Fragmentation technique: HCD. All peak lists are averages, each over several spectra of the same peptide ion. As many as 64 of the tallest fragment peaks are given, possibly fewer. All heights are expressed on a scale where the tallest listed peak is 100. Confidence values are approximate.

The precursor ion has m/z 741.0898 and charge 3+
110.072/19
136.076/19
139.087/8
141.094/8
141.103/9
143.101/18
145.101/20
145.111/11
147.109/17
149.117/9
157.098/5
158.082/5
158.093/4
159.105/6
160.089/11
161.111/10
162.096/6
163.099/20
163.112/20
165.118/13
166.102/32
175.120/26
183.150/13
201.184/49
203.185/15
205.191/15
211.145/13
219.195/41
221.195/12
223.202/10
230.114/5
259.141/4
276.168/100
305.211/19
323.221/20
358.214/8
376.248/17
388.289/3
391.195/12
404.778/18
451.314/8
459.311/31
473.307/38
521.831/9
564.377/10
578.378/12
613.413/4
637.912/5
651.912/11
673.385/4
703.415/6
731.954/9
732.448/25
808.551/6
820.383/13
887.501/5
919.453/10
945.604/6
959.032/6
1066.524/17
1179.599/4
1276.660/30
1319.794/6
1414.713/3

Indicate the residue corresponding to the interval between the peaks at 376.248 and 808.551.
A gap of 432.303 fits lysine (K) with an iTRAQ 8-plex tag, residue mass 432.300.

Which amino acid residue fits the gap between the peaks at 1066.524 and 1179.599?
Delta = 113.075; match: leucine or isoleucine (L/I) (residue mass 113.084).

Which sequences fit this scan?
1. [iTRAQ8plex]-AK[iTRAQ8plex]HPLFVTNVDDTR 0.99

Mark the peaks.
110.072 (imm(H)), 158.093 (y1-NH3), 175.120 (y1), 259.141 (y2-NH3), 276.168 (y2), 305.211 (intact tag), 358.214 (internal PLF), 376.248 (b1), 391.195 (y3), 404.778 (b2^2), 473.307 (b3^2), 521.831 (b4^2), 578.378 (b5^2), 651.912 (b6^2), 808.551 (b2), 820.383 (y7), 919.453 (y8), 945.604 (b3), 1066.524 (y9), 1179.599 (y10), 1276.660 (y11)

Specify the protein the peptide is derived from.
NADH-quinone oxidoreductase subunit G (nuoG, P33602), residues 425 to 438.

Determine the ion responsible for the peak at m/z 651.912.
That's b6^2 at m/z 651.912, in other words the first 6 residues (AKHPLF), charge 2+.

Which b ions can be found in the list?
b1, b2, b3, b4, b5 and b6.